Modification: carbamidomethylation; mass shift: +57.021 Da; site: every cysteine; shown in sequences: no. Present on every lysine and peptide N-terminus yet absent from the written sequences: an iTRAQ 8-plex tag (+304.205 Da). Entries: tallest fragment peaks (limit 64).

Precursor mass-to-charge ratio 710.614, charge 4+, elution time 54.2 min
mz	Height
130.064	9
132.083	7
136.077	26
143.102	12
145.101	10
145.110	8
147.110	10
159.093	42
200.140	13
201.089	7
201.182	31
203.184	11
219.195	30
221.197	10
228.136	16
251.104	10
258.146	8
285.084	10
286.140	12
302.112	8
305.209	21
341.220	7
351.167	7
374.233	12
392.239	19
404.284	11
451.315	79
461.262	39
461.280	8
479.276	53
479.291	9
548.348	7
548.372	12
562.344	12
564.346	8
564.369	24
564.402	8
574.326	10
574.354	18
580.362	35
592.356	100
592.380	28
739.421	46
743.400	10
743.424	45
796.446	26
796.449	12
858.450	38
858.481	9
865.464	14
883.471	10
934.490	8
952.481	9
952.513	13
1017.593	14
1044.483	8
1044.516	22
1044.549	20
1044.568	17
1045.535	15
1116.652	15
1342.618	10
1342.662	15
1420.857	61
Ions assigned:
- 451.315: y1 +K
- 580.362: y2 +E
- 743.424: y3 +Y
- 858.450: y4 +D
- 1044.516: y5 +W
- 392.239: b1 +S
- 479.276: b2 +S
- 592.356: b3 +I
- 739.421: b4 +F
- 796.449: b5 +G
- 883.471: b6 +S
- 1342.662: b11
- 562.344: y2-H2O
- 461.262: b2-H2O
- 574.354: b3-H2O
- 865.464: b6-H2O
- 952.513: b7-H2O
- 564.369: a3
- 286.140: internal DGL
- 302.112: internal WD
- 341.220: internal LLN
- 136.077: imm(Y)
- 159.093: imm(W)
- 305.209: tag ion
Best candidate: SSIFGSSAEDGLLNIWDYEK, probability 99%
Theoretical neutral mass: 2838.4537 Da | Intensity explained: 57% | Cleavages seen: 12 of 19 | Stretches of unproven order: S7-G11, L12-I15

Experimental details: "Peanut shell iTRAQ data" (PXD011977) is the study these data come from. Material from Arachis hypogaea was analysed. Sample conditions: run type: fraction series; material: shell; extract: high-pH reversed-phase peptide fraction; itraq channels: mixed treatment conditions. Digested with trypsin. MS instrument: TripleTOF 5600.